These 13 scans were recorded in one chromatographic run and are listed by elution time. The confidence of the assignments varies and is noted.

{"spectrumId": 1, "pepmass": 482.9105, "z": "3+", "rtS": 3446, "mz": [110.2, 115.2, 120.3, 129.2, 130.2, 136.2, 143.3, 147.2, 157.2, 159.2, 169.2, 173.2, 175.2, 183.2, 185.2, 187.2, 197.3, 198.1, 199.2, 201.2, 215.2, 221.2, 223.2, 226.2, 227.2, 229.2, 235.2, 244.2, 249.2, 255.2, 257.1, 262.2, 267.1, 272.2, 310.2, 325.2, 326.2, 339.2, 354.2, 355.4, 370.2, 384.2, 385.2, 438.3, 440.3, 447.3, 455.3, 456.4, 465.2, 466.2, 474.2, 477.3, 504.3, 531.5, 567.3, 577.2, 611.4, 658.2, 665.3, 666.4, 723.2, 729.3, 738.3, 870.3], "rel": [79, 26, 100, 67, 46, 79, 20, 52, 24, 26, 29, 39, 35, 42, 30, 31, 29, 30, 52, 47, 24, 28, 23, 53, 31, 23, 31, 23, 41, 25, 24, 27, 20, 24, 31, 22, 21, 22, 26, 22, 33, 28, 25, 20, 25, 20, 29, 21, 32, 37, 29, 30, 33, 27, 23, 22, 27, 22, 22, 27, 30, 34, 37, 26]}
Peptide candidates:
- (+26)-AQITHFFEHYK, high
Explained peaks: 147.2 y1; 310.2 y2; 447.3 y3; 723.2 y5; 870.3 y6; 504.3 y7++; 611.4 y9++; 226.2 b2; 339.2 b3; 440.3 b4; 577.2 b5; 129.2 y1-H2O; 198.1 a2; 477.3 prec-H2O+++; 110.2 immonium H; 120.3 immonium F; 136.2 immonium Y

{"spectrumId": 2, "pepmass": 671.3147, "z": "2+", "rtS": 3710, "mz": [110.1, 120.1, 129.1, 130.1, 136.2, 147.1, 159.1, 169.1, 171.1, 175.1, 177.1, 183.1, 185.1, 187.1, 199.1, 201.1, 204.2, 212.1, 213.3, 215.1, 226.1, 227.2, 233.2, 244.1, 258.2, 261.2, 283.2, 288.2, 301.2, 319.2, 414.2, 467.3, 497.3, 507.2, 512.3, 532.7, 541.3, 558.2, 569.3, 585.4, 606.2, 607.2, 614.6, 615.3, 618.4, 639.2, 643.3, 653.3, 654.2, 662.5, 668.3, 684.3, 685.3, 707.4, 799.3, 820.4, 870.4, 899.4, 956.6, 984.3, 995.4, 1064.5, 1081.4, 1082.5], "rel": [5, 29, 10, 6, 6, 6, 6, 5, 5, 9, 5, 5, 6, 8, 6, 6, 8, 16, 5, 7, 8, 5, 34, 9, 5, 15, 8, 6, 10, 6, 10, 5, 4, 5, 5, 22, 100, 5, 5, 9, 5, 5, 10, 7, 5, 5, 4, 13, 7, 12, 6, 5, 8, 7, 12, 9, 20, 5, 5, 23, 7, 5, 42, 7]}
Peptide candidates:
- LFPNANW(diox)YER, high
Explained peaks: 175.1 y1; 467.3 y3; 685.3 y4; 799.3 y5; 870.4 y6; 984.3 y7; 1081.4 y8; 541.3 y8++; 261.2 b2; 668.3 y4-NH3; 1064.5 y8-NH3; 244.1 b2-NH3; 233.2 a2; 662.5 prec-H2O++; 120.1 immonium F; 136.2 immonium Y; 1082.5 y8 iso1

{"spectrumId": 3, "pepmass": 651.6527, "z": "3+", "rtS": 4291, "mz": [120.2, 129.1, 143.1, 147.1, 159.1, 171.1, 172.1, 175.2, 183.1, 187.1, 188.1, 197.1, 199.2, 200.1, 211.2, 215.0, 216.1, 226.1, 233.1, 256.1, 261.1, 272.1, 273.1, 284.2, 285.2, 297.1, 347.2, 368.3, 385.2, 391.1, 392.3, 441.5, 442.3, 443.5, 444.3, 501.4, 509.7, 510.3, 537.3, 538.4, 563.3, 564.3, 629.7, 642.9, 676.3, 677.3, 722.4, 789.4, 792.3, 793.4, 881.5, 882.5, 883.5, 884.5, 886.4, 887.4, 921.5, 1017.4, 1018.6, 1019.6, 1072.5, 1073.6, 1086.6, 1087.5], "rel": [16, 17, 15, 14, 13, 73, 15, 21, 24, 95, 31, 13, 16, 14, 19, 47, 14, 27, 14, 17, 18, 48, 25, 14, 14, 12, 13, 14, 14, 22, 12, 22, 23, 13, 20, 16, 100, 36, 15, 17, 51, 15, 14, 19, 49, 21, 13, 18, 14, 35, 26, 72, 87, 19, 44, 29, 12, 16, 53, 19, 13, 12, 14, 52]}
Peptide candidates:
- MEFTGQSVDAPLLSETAR isolated at M+1, very high
Explained peaks: 175.2 y1; 347.2 y3; 563.3 y5; 676.3 y6; 789.4 y7; 886.4 y8; 1072.5 y10; 722.4 y14++; 261.1 b2; 233.1 a2; 120.2 immonium F; 564.3 y5 iso1; 677.3 y6 iso1; 887.4 y8 iso1

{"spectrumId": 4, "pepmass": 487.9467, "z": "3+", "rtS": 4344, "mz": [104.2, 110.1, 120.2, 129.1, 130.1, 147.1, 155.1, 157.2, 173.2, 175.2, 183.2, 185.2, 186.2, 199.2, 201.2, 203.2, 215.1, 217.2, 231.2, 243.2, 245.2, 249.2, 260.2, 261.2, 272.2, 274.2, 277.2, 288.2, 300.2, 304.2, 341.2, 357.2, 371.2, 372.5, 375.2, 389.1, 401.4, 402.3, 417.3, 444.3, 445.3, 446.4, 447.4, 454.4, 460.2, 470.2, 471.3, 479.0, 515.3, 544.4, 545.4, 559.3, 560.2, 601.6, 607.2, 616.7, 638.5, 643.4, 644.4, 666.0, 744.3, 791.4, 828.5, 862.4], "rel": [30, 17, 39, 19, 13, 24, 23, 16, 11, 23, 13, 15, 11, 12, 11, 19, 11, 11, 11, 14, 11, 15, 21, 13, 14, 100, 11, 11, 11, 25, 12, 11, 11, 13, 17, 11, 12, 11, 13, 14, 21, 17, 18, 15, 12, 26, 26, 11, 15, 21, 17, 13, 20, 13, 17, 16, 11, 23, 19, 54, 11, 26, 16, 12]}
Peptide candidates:
- MGANFLK(cam)VVGQIK, high
Explained peaks: 147.1 y1; 260.2 y2; 445.3 y4; 544.4 y5; 643.4 y6; 828.5 y7; 471.3 y8++; 666.0 y12++; 129.1 y1-H2O; 243.2 y2-NH3; 371.2 y3-NH3; 357.2 b4-NH3; 120.2 immonium F

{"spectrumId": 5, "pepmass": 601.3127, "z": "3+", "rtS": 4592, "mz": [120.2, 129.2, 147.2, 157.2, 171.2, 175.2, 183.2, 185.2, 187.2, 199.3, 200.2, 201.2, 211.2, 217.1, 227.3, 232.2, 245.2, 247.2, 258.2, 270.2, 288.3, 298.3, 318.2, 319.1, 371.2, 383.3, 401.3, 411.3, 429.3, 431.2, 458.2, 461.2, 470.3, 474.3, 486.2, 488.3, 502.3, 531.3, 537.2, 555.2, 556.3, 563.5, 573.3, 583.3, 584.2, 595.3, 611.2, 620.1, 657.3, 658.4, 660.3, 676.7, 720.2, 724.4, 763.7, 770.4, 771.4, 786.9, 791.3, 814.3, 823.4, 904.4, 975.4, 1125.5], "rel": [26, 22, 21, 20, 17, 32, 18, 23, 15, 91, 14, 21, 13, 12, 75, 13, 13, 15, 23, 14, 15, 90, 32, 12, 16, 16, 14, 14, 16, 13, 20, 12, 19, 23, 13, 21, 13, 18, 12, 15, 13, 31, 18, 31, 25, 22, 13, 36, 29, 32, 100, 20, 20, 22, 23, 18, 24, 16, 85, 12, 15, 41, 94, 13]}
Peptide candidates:
- SSTSSLLNGMVEHGLLR isolated at M+1, high
- SSTSSLLN(deam)GMVEHGLLR, very low
Deamidation and a 13C precursor both add about 1 Da.
Explained peaks (first sequence): 175.2 y1; 288.3 y2; 401.3 y3; 201.2 y3++; 458.2 y4; 298.3 y5++; 724.4 y6; 823.4 y7; 1125.5 y10; 563.5 y10++; 620.1 y11++; 676.7 y12++; 720.2 y13++; 763.7 y14++; 270.2 y2-H2O; 383.3 y3-H2O; 258.2 b3-H2O; 658.4 b7-H2O; 147.2 a2; 157.2 y1-H2O or b2-H2O; 814.3 y15++ or b16++

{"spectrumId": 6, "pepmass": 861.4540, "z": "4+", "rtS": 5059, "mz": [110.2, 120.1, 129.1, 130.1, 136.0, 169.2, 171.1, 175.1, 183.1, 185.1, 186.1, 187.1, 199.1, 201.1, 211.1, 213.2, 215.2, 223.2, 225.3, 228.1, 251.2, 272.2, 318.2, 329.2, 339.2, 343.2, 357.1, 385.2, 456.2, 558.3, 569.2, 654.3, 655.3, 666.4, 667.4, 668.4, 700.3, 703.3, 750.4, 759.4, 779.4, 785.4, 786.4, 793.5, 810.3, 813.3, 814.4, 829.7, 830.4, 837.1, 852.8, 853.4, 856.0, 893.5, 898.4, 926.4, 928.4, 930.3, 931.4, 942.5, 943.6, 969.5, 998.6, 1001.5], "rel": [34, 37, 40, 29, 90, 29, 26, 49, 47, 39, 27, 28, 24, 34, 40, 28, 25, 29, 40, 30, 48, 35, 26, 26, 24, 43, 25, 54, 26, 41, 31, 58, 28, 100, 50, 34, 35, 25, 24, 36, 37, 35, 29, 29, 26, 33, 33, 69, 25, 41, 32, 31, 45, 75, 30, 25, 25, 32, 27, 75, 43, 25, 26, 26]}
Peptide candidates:
- HLGPYNDKGHLGDLPGLVVNADGTATYPLLAPR isolated at M+1, high
Explained peaks: 175.1 y1; 272.2 y2; 343.2 y3; 456.2 y4; 569.2 y5; 666.4 y6; 1001.5 y9; 829.7 y16++; 251.2 b2; 703.3 b13++; 759.4 b14++; 942.5 b18++; 926.4 b27+++; 223.2 a2; 110.2 immonium H; 136.0 immonium Y; 667.4 y6 iso1

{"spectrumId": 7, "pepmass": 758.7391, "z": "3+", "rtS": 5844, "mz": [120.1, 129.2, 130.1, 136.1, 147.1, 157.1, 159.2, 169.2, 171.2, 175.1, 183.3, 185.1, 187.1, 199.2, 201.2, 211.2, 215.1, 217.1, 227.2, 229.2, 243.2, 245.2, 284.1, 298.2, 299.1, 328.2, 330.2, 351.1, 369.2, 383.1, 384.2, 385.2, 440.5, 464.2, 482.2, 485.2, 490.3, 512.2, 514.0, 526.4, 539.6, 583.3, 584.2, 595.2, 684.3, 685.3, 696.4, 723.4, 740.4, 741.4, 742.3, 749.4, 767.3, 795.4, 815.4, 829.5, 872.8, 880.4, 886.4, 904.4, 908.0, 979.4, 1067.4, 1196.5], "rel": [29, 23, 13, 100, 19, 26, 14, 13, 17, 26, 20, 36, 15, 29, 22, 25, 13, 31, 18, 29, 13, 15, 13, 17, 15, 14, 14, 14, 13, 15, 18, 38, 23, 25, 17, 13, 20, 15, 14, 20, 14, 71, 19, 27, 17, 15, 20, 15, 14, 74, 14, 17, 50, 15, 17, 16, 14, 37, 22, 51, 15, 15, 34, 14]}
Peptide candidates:
- (+26)-ASPSLLDGIVVEYYGTPTPLR, moderate
Explained peaks: 175.1 y1; 385.2 y3; 583.3 y5; 684.3 y6; 741.4 y7; 904.4 y8; 1067.4 y9; 1196.5 y10; 369.2 b4; 482.2 b5; 880.4 b9; 979.4 b10; 490.3 b10++; 723.4 y7-H2O; 351.1 b4-H2O; 464.2 b5-H2O; 157.1 a2 or y1-H2O; 185.1 b2 or b4++; 595.2 b6 or b12-H2O++; 767.3 b8 or b14++; 136.1 immonium Y; 584.2 y5 iso1; 742.3 y7 iso1

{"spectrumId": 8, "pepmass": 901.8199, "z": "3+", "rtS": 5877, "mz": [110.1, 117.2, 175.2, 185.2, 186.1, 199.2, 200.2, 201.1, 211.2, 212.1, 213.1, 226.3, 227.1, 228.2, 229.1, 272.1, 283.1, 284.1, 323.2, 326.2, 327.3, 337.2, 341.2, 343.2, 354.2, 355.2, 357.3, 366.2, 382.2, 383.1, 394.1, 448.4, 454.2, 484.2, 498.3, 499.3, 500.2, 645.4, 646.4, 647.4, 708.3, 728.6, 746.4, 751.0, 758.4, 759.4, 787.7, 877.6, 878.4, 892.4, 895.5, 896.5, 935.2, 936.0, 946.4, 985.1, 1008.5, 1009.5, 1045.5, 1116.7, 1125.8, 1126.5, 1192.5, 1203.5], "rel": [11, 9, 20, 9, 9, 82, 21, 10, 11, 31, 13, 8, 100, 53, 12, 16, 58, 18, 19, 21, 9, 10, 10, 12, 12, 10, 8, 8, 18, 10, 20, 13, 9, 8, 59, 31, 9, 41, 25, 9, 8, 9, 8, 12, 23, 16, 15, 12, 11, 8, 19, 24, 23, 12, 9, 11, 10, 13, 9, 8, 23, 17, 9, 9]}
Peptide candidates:
- LIVQPNAVN(deam)GELSEDDIHLFPLLR, moderate
Explained peaks: 175.2 y1; 498.3 y4; 645.4 y5; 323.2 y5++; 758.4 y6; 895.5 y7; 448.4 y7++; 1008.5 y8; 877.6 y15++; 935.2 y16++; 1125.8 y20++; 751.0 y20+++; 227.1 b2; 326.2 b3; 454.2 b4; 1116.7 y20-H2O++; 199.2 a2; 708.3 a7; 110.1 immonium H

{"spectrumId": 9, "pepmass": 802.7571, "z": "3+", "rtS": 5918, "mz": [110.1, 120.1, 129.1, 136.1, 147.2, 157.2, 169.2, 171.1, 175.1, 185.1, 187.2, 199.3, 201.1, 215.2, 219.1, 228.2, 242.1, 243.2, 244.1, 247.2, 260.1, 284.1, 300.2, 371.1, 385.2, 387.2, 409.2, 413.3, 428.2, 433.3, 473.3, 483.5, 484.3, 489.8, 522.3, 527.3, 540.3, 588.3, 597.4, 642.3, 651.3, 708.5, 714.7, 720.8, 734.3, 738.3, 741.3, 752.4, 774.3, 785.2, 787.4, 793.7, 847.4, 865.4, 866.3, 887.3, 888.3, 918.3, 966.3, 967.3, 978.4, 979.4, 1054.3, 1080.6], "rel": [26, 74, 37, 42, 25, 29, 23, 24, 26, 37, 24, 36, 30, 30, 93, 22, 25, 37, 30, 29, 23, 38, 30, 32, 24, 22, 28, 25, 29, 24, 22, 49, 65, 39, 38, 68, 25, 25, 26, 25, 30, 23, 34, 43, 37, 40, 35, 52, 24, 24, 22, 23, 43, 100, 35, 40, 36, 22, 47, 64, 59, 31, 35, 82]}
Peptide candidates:
- FVPPTLIETILQSPQ(deam)VDNEHK, moderate
Explained peaks: 147.2 y1; 284.1 y2; 413.3 y3; 527.3 y4; 642.3 y5; 741.3 y6; 967.3 y8; 1054.3 y9; 1080.6 y19++; 247.2 b2; 129.1 y1-H2O; 219.1 a2; 720.8 b13++ or y19+++; 110.1 immonium H; 120.1 immonium F

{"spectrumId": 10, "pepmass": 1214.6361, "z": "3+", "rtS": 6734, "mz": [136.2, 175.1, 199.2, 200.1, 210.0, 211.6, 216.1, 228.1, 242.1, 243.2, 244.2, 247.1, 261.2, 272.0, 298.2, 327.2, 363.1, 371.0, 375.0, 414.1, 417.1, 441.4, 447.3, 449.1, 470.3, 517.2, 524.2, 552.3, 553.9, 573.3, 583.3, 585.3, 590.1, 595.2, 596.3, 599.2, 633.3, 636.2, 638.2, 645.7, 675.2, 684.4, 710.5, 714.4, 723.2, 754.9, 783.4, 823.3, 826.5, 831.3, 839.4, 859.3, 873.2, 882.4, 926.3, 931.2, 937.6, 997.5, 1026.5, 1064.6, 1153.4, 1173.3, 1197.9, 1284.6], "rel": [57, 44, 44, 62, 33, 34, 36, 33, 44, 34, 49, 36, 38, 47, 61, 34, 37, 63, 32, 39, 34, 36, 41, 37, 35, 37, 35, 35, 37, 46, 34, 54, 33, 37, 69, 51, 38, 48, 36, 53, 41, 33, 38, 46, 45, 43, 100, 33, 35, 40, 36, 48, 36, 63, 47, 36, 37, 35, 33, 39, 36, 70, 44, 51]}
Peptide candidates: unknown

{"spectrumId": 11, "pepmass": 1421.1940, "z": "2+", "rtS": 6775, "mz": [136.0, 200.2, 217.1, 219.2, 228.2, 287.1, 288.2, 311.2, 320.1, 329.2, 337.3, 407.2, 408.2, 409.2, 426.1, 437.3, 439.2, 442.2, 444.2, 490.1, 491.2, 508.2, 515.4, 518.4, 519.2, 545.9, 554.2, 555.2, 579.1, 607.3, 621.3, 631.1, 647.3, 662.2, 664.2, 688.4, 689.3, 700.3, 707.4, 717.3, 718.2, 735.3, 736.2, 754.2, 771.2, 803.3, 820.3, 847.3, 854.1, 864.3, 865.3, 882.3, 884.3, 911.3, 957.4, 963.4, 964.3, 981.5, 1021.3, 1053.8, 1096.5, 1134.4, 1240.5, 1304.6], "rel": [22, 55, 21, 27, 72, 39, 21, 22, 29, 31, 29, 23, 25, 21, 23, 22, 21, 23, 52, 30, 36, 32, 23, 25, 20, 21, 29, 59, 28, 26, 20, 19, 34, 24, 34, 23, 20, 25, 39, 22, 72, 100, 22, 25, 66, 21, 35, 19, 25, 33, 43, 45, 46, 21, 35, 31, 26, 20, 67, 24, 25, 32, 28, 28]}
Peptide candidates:
- NLTDYGAFVDLGGVDGLLHITDM(ox)AW(kyn)K, high
Explained peaks: 337.3 y2; 408.2 y3; 555.2 y4; 771.2 y6; 884.3 y7; 1021.3 y8; 1134.4 y9; 1304.6 y11; 228.2 b2; 329.2 b3; 444.2 b4; 607.3 b5; 664.2 b6; 735.3 b7; 882.3 b8; 981.5 b9; 1096.5 b10; 320.1 y2-NH3; 754.2 y6-NH3; 311.2 b3-H2O; 426.1 b4-H2O; 647.3 b6-NH3; 717.3 b7-H2O; 718.2 b7-NH3; 864.3 b8-H2O; 865.3 b8-NH3; 963.4 b9-H2O; 200.2 a2; 579.1 a5; 136.0 immonium Y; 736.2 b7 iso1

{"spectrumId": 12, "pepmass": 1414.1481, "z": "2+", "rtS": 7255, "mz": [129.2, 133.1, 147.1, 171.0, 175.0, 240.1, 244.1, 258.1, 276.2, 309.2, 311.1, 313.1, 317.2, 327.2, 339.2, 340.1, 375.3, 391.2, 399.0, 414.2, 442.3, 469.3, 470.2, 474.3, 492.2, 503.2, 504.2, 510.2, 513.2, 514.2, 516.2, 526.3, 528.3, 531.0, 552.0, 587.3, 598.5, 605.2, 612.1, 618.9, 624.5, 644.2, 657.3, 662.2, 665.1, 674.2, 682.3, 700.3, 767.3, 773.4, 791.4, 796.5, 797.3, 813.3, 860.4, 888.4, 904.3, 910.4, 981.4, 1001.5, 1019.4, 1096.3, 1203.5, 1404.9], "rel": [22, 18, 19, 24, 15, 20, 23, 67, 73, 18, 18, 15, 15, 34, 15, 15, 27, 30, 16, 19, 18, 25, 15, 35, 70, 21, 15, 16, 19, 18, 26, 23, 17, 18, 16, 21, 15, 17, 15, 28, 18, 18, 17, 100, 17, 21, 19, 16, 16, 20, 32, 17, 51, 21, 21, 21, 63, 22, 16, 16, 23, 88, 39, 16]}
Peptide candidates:
- GVC(cam)TLEDLADQGIDDLADIEGLTDEK with a sodium ion in place of a proton (+21.982 Da) (unlocalised), high
Explained peaks: 147.1 y1; 276.2 y2; 391.2 y3; 492.2 y4; 605.2 y5; 662.2 y6; 791.4 y7; 904.3 y8; 1019.4 y9; 1203.5 y11; 317.2 b3; 682.3 b6; 797.3 b7; 910.4 b8; 981.4 b9; 1096.3 b10; 258.1 y2-H2O; 587.3 y5-H2O; 773.4 y7-H2O; 1001.5 y9-H2O; 513.2 b5-H2O; 503.2 a5; 129.2 a2 or y1-H2O

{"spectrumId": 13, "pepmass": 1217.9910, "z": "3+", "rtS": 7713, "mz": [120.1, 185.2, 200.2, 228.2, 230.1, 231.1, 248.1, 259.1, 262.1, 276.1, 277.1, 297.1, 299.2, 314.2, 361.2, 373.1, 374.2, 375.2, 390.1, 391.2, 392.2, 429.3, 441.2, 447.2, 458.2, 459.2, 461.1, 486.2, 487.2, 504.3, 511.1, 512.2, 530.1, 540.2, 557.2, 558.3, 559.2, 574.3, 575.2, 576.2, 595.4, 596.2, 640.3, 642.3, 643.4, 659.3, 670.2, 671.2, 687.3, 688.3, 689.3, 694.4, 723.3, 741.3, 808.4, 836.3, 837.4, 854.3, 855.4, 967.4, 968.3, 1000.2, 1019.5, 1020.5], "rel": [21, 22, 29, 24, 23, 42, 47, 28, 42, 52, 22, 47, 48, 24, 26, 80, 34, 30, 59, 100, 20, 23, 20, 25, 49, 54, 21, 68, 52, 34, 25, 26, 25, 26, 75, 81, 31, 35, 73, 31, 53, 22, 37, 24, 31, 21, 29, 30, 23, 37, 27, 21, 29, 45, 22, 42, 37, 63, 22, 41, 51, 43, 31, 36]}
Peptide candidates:
- Q(deam)FNIALPAQTLETLIPHVQVTSTEPDLVSFLTK, moderate
- QFN(deam)IALPAQTLETLIPHVQVTSTEPDLVSFLTK, very low
Too few site-determining ions to place the modification firmly.
Explained peaks (first sequence): 248.1 y2; 361.2 y3; 595.4 y5; 694.4 y6; 1019.5 y9; 391.2 b3; 504.3 b4; 575.2 b5; 688.3 b6; 230.1 y2-H2O; 259.1 b2-H2O; 670.2 b6-H2O; 671.2 b6-NH3; 120.1 immonium F; 392.2 b3 iso1; 576.2 b5 iso1; 596.2 y5 iso1

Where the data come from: Organism: Salmonella phage SPN3US. Sample details: material: cells; medium: M9CA medium with glucose. Enzyme: trypsin. Recorded on Orbitrap Fusion Lumos. Fragment m/z values are accurate only to about 0.5.